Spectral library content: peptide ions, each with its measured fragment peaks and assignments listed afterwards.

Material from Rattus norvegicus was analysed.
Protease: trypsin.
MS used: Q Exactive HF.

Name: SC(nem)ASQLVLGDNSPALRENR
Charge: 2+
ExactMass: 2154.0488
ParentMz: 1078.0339
MZ: [170.105,175.119,178.053,210.024,254.149,272.174,289.162,296.126,316.097,401.015,418.203,528.780,584.223,602.226,625.309,697.303,715.309,777.412,803.400,814.377,838.446,855.468,896.439,942.525,998.508,1030.491,1039.521,1056.542,1057.004,1059.569,1063.018,1063.524,1069.016,1069.521,1071.053,1099.509,1168.536,1211.574,1228.612,1324.665,1341.702,1423.730,1553.742,1866.915,1981.907]
relInt: [11,35,18,8,8,10,33,8,11,7,9,68,8,13,9,17,22,9,12,20,19,10,8,9,28,11,18,65,11,10,13,23,43,100,8,19,11,35,12,26,11,21,23,22,12]
label: [null,"y1",null,null,null,null,"y2",null,"b2",null,"y3","y9(2+)","b5-18","b5",null,"b6-18","b6","y14(2+)",null,"b7","y7-17","y7",null,"y8",null,null,"y9-17","y9",null,null,null,null,"precursor-18(2+)","precursor-17(2+)",null,"b10",null,"y11-17","y11","y12-17","y12","y13-17",null,"b17",null]
Estimated probability: 99%

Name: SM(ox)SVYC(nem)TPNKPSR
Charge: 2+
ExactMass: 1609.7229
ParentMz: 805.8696
MZ: [120.081,129.102,136.039,136.075,137.047,143.082,154.049,159.112,171.076,175.118,187.107,200.037,212.102,216.425,218.047,222.090,235.074,235.143,240.097,258.108,286.086,304.095,311.172,316.131,322.106,329.181,334.141,339.164,340.197,344.127,359.203,362.139,375.167,385.153,393.178,403.164,421.173,482.758,486.249,487.293,514.251,595.781,601.341,645.317,679.827,681.353,685.340,688.835,698.393,755.841,764.863,765.354,773.868,782.423,799.442,971.484,988.999,1010.462,1027.498,1146.530,1173.526,1190.560,1289.627,1376.664]
relInt: [3,3,8,11,3,10,35,6,12,8,3,12,4,4,11,2,51,2,8,13,3,35,5,4,29,3,4,9,13,4,39,3,16,3,8,30,9,2,3,3,3,13,3,7,6,3,3,12,51,2,3,3,34,3,27,5,3,4,57,3,7,100,14,43]
label: [null,null,null,"imm. Y",null,null,null,"internal-SV-28","b2-64","y1","internal-SV",null,"internal-PN",null,null,null,"b2",null,null,"b3-64",null,"b3-18",null,"internal-M(ox)SV-18","b3",null,"internal-M(ox)SV",null,"internal-PNK",null,"y3",null,null,null,"a4","b4-18","b4",null,null,"y4","y8(2+)","y9(2+)","y5","y10(2+)","y11-18(2+)",null,null,"y11(2+)","y6",null,null,null,"precursor-64(2+)",null,"y7",null,null,"y8-17","y8",null,"y9-17","y9","y10","y11"]
Estimated probability: 99%

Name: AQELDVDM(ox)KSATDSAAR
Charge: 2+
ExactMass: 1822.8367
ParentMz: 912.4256
MZ: [129.102,132.187,138.055,175.118,183.075,200.103,204.086,222.390,246.155,302.529,312.118,317.194,329.145,404.223,442.227,519.260,527.253,543.244,557.251,572.252,603.273,620.298,621.292,634.295,634.805,635.796,649.347,656.328,659.810,691.333,691.819,692.818,716.358,724.287,748.350,771.355,771.866,778.366,780.361,780.880,812.880,848.416,871.916,880.424,881.917,903.920,906.456,989.499,1053.498,1104.523,1168.520,1203.592,1267.589,1318.620,1382.616,1432.702,1560.749,1625.702]
relInt: [8,5,5,29,24,73,5,6,8,16,9,5,84,58,9,7,8,11,28,7,6,19,6,9,7,5,5,8,9,21,7,9,11,5,17,10,9,70,7,22,14,8,8,100,14,12,35,36,20,53,34,25,15,30,19,9,12,7]
label: [null,null,null,"y1","b2-17","b2",null,null,"y2",null,"b3-17","y3","b3","y4","b4",null,"y10(2+)",null,"b5",null,"y6-17","y6",null,"y12(2+)",null,null,null,"b6","y13-64(2+)","y7","y13(2+)",null,"y14-64(2+)",null,"y14(2+)","b7",null,"y8",null,"y15-64(2+)","y15(2+)",null,null,"precursor-64(2+)",null,"precursor-17(2+)","y9","y10-64","y10","y11-64","y11","y12-64","y12","y13-64","y13",null,"y15-64",null]
Estimated probability: 99%